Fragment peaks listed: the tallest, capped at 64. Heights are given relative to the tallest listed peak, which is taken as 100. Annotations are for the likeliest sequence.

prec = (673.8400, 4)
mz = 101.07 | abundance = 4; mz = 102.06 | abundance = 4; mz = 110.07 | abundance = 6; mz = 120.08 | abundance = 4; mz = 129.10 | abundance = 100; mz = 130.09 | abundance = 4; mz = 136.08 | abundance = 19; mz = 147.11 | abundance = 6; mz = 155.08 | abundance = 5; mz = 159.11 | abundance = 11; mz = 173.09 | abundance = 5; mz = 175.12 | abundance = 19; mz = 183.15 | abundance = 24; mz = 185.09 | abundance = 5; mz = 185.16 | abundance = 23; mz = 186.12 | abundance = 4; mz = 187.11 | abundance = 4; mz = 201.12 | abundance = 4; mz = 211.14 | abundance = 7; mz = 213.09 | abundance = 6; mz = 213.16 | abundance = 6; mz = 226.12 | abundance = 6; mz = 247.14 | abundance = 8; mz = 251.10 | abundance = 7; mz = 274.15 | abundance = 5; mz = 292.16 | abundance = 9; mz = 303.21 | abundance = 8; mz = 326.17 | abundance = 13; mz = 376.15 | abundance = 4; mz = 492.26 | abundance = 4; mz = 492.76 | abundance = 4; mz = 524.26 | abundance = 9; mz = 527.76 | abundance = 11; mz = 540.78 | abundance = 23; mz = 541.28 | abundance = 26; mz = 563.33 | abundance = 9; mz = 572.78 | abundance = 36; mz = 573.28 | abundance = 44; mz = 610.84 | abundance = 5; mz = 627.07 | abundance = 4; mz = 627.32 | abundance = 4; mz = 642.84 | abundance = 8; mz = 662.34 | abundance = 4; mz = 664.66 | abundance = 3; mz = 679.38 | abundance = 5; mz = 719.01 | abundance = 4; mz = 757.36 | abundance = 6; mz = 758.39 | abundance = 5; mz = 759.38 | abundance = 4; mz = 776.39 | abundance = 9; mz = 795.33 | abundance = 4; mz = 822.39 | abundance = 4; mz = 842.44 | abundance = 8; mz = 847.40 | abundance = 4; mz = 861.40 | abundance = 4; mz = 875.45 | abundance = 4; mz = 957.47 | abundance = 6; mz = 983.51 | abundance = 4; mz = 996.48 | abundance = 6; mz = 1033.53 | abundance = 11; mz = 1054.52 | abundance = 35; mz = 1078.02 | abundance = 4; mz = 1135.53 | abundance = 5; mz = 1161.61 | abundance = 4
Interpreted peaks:
- 102.06: Imm-E
- 136.08: Imm-Y
- 175.12: y1
- 185.16: a2
- 213.16: b2
- 303.21: y2
- 326.17: y8^3
- 662.34: y5
- 664.66: y18^3
- 719.01: y19^3
- 757.36: y20^3
- 758.39: y6-H2O
- 776.39: y6
- 875.45: y7
- 996.48: y18^2
- 1033.53: y9
- 1078.02: y19^2
- 1135.53: y20^2
- 1161.61: y10
First choice: LVPLDYGEDDKNATKGTVNTEEKR
Match probability: 99%
Modified residues: none | Elemental formula: C114H186N32O43 | Calculated monoisotopic mass: 2691.3352 Da | Cleavages seen: 12 of 23 | Protein match: RNA-binding protein 25 (RBM25, P49756) | Protein positions: 712-735 | Observed mass: 2691.331 Da | Order not fixed by the main ion series: L1-V2, P3-L4, G7-T14, T20-E22

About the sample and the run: This sample is of Homo sapiens origin. Proteins were cut into peptides with trypsin. The fragmentation method was HCD.